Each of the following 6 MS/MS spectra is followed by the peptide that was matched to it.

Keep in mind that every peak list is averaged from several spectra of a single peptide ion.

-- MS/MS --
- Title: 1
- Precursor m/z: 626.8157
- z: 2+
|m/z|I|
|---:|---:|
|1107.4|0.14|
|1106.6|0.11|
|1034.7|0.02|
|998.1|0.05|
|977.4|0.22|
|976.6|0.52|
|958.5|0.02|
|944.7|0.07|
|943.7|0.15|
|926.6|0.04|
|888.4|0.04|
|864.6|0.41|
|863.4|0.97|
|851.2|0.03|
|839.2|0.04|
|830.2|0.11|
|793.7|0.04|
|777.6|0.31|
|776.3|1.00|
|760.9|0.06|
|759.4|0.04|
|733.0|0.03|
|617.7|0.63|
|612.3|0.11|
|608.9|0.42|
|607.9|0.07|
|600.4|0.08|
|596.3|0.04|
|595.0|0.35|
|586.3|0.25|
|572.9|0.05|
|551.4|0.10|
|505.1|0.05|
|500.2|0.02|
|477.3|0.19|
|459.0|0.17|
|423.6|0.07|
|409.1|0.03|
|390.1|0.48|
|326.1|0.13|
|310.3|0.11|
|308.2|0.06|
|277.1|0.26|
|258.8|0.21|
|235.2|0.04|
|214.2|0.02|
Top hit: M(+15.99)ELSPQQIYK (prob. 99%)
Bonds covered: 7 of 9
Peak labels: 277.1 -> b(2); 310.3 -> y(2); 390.1 -> b(3); 459.0 -> b(4)-H2O; 477.3 -> b(4); 551.4 -> y(4); 617.7 -> precursor-H2O 2+; 759.4 -> y(6)-NH3; 776.3 -> y(6); 830.2 -> b(7); 863.4 -> y(7); 864.6 -> y(7) isotope; 926.6 -> b(8)-NH3; 943.7 -> b(8); 944.7 -> b(8) isotope; 958.5 -> y(8)-H2O; 976.6 -> y(8); 977.4 -> y(8) isotope; 1106.6 -> b(9)

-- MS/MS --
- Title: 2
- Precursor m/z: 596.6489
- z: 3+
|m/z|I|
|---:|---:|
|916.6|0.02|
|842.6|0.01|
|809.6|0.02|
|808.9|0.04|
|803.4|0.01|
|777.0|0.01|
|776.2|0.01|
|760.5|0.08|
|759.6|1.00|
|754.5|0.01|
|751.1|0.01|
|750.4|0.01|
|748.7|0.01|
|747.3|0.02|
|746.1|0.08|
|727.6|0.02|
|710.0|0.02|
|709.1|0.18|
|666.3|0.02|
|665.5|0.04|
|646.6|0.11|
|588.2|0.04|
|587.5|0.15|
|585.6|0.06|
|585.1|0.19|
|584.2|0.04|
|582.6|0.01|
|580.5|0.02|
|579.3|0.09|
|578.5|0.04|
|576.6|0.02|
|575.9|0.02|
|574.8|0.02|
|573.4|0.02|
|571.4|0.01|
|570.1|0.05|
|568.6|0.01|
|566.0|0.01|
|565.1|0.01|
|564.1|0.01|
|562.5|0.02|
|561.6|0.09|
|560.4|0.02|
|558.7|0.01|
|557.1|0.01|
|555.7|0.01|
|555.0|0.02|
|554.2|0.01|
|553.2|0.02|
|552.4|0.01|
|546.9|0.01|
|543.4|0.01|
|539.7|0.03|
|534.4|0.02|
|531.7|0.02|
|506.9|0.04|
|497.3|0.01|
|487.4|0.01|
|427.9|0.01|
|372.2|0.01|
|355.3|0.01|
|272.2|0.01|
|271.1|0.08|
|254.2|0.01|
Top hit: NGVTSM(+15.99)DNVEIKPLVR (prob. 90%)
Bonds covered: 5 of 15
Peak labels: 271.1 -> b(3); 506.9 -> y(13) 3+; 534.4 -> y(9) 2+; 539.7 -> y(14) 3+; 588.2 -> b(6)-H2O; 665.5 -> y(11) 2+; 709.1 -> y(12) 2+; 759.6 -> y(13) 2+; 808.9 -> y(14) 2+

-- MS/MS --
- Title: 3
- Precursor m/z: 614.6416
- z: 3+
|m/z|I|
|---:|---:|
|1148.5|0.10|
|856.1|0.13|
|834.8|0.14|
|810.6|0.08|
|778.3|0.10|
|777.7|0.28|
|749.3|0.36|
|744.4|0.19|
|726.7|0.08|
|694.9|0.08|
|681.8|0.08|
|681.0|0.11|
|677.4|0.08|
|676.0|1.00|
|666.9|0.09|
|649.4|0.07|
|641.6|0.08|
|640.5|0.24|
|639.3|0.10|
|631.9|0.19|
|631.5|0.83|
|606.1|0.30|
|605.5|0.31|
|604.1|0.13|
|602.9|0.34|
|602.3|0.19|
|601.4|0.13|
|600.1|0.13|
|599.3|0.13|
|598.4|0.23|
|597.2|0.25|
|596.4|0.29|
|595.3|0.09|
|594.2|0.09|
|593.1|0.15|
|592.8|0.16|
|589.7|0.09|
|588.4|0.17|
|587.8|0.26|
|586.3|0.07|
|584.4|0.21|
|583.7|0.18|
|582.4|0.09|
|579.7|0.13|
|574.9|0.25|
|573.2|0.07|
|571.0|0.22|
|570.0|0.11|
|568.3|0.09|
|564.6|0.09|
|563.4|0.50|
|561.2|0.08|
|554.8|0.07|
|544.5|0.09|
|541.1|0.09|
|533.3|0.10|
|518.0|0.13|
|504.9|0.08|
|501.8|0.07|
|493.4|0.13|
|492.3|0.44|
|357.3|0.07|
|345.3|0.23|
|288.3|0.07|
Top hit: IPDNSIDM(+15.99)YTIAFGIR (prob. 99%)
Bonds covered: 8 of 15
Peak labels: 288.3 -> y(2); 345.3 -> y(3); 492.3 -> y(4); 493.4 -> y(4) isotope; 533.3 -> b(9) 2+; 544.5 -> y(9) 2+; 563.4 -> y(5); 564.6 -> y(5) isotope; 574.9 -> b(10)-H2O 2+; 583.7 -> b(10) 2+; 631.5 -> b(11)-H2O 2+; 640.5 -> b(11) 2+ or b(6); 649.4 -> y(11)-H2O 2+; 666.9 -> b(12)-H2O 2+; 676.0 -> b(12) 2+; 749.3 -> b(13) 2+; 778.3 -> b(14) 2+; 834.8 -> b(15) 2+

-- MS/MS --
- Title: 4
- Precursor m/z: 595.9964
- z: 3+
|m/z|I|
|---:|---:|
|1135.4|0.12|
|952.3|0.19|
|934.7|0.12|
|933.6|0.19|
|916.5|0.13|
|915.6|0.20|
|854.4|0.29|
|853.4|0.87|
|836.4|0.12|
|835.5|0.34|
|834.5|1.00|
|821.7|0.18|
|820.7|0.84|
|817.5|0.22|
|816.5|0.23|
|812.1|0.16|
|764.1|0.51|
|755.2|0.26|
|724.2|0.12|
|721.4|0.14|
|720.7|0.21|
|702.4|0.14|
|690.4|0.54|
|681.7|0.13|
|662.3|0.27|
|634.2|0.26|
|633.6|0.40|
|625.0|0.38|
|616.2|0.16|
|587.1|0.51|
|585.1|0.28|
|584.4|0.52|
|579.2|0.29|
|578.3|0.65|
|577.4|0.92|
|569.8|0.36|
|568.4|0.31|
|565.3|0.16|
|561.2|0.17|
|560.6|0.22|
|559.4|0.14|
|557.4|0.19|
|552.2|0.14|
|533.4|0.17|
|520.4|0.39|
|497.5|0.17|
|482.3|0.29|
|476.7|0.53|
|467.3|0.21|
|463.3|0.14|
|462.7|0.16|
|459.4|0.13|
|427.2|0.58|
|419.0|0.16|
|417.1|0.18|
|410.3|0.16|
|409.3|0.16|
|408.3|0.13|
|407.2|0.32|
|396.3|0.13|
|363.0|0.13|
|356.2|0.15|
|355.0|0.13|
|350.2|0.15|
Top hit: PPSTVNQEVNSILFIK (prob. 99%)
Bonds covered: 8 of 15
Peak labels: 407.2 -> y(3); 427.2 -> b(8) 2+; 467.3 -> y(8) 2+; 476.7 -> b(9) 2+; 482.3 -> b(5); 520.4 -> y(4); 568.4 -> b(11)-H2O 2+; 577.4 -> b(11) 2+; 625.0 -> b(12)-H2O 2+; 633.6 -> y(5) or b(12) 2+; 690.4 -> b(13) 2+; 702.4 -> y(12) 2+ or y(6)-H2O; 764.1 -> b(14) 2+; 816.5 -> y(7)-H2O; 820.7 -> b(15) 2+; 834.5 -> y(7); 835.5 -> y(7) isotope; 853.4 -> b(8); 854.4 -> b(8) isotope; 933.6 -> y(8); 934.7 -> y(8) isotope

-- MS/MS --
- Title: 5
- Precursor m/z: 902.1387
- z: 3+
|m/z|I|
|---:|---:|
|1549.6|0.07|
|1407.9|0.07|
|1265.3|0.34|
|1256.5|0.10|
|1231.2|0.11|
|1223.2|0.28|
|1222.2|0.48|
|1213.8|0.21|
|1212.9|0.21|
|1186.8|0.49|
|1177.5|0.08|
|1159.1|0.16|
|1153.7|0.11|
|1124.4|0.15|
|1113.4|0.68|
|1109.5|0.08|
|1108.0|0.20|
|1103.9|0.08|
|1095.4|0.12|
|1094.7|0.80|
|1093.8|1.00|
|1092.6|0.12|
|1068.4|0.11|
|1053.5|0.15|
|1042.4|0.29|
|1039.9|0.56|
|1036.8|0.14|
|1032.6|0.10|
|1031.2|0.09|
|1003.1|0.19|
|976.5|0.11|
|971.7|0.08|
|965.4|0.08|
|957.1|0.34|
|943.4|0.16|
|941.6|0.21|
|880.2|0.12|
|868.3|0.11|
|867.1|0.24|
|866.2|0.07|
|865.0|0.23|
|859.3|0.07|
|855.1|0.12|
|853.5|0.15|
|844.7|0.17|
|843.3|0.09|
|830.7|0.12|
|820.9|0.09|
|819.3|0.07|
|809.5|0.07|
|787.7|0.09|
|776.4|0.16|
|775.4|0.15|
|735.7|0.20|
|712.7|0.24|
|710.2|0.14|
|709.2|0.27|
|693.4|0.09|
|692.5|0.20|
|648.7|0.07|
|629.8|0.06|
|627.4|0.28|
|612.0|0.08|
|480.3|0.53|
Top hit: LLYTSNTPIM(+15.99)LQSALTSNLFFASR (prob. 90%)
Bonds covered: 9 of 23
Peak labels: 480.3 -> y(4); 627.4 -> y(5); 692.5 -> b(6); 693.4 -> b(6) isotope; 775.4 -> b(7)-H2O or b(14) 2+; 776.4 -> b(7)-NH3; 941.6 -> y(8); 1039.9 -> b(19) 2+; 1042.4 -> y(9); 1108.0 -> y(20) 2+; 1113.4 -> b(20) 2+; 1177.5 -> b(21)-H2O 2+; 1186.8 -> b(21) 2+; 1222.2 -> b(22) 2+; 1549.6 -> b(14)

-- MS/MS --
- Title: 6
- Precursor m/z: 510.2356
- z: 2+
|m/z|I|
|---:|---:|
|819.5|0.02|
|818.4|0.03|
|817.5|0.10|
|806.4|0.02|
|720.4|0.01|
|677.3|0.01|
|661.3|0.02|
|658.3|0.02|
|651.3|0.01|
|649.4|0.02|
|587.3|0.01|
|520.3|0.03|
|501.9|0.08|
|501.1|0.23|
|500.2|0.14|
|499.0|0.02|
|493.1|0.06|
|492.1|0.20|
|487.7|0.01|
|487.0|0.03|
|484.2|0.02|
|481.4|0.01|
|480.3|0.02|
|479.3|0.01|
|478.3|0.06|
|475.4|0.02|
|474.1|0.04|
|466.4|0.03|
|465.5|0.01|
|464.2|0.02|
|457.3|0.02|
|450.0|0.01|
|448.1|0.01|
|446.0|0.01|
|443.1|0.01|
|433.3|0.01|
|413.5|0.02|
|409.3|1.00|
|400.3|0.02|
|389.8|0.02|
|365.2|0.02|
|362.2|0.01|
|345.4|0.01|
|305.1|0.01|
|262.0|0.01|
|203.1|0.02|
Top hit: SDPAESATNK (prob. 99%)
Bonds covered: 3 of 9
Peak labels: 203.1 -> b(2); 409.3 -> y(8) 2+; 500.2 -> b(5); 501.1 -> precursor-H2O 2+; 520.3 -> y(5); 649.4 -> y(6); 817.5 -> y(8); 818.4 -> y(8) isotope

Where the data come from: Sample origin: Schizosaccharomyces pombe. Fragmentation was done with CID. The fragment scans are low resolution (about ±0.5 m/z).